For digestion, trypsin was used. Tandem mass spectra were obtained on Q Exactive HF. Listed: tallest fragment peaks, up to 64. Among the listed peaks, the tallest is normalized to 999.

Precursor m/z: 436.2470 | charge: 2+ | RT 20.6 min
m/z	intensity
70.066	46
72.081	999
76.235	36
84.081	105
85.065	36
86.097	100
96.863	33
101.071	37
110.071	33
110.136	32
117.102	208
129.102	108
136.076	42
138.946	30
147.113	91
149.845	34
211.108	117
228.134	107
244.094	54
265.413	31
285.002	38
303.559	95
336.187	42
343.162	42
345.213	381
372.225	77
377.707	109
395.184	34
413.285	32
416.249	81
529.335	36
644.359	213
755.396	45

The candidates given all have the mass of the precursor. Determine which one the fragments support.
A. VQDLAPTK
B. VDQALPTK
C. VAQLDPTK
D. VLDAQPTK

A; VQDLAPTK.

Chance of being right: 99%
Annotation: 147.113 (y1), 345.213 (y3), 416.249 (y4), 529.335 (y5), 644.359 (y6), 228.134 (b2), 343.162 (b3), 129.102 (y1-H2O), 755.396 (y7-NH3), 377.707 (y7-H2O 2+), 211.108 (b2-NH3), 244.094 (int. QD), 70.066 (P immonium), 72.081 (V immonium), 84.081 (K-NH3 immonium), 86.097 (L/I immonium), 101.071 (Q immonium)